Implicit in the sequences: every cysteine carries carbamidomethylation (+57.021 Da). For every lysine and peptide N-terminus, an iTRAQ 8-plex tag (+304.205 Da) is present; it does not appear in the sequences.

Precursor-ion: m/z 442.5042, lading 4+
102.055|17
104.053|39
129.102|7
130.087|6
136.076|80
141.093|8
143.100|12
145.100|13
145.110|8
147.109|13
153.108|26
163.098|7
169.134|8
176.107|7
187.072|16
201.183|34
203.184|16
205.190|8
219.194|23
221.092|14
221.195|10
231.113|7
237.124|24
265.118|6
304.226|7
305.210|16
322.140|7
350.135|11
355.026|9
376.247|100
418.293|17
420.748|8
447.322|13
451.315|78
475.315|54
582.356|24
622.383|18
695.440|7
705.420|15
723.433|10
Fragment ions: 451.315: y1; 582.356: y2; 695.440: y3; 376.247: b1; 475.315: b2; 622.383: b3; 723.433: b4; 705.420: b4-H2O; 447.322: a2; 187.072: int GE; 221.092: int YG; 237.124: int TY-CO; 265.118: int TY; 322.140: int TYG; 350.135: int YGE; 102.055: imm E; 104.053: imm M; 136.076: imm Y; 305.210: cleaved tag
Candidates, best first:
- AVFTYGELMK [99%]
Matched intensity: 68%
Cleavages seen: 7 of 9
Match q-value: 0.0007
Residues the ladder does not order: Y5-E7

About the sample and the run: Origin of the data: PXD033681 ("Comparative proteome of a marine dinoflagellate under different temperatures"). The sample was sourced from Prorocentrum donghaiense. The study asks how temperature changes the proteome of the marine dinoflagellate Prorocentrum donghaiense. Cultures were acclimated semi-continuously at 19, 22, 25 and 28 °C, and two biological replicates per temperature were combined in one iTRAQ 8-plex set that was fractionated before LC-MS/MS. Proteins were cut into peptides with trypsin. Setup: Q Exactive, HCD.